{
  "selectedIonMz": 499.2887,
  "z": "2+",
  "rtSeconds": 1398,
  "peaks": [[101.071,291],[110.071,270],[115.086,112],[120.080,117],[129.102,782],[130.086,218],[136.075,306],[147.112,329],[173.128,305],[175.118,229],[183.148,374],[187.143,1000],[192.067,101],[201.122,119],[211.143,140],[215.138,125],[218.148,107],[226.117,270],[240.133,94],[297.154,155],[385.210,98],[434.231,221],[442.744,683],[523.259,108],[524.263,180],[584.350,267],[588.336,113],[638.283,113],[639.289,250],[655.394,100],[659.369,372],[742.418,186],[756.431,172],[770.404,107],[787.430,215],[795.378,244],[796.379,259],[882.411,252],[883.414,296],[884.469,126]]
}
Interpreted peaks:
129.102	y1-H2O+
442.744	y9++
183.148	a2+
659.369	y7+
147.112	y1+
101.071	Imm-Q
434.231	y9-NH3++
130.086	y1-NH3+
787.430	y8+
297.154	internal PQA
211.143	b2+
884.469	y9+
201.122	y2-NH3+
588.336	y6+
218.148	y2+
770.404	y8-NH3+
385.210	y8-H2O++
Rank 1: IPQAVEAAAK
Estimated confidence: high
Elemental formula: C44H76N12O14
Monoisotopic mass: 996.5604 Da
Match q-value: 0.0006
Precursor neutral mass: 996.563 Da
Order not fixed by the main ion series: V5-A8

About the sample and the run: Digestion protease: trypsin. Recorded on Q Exactive HF.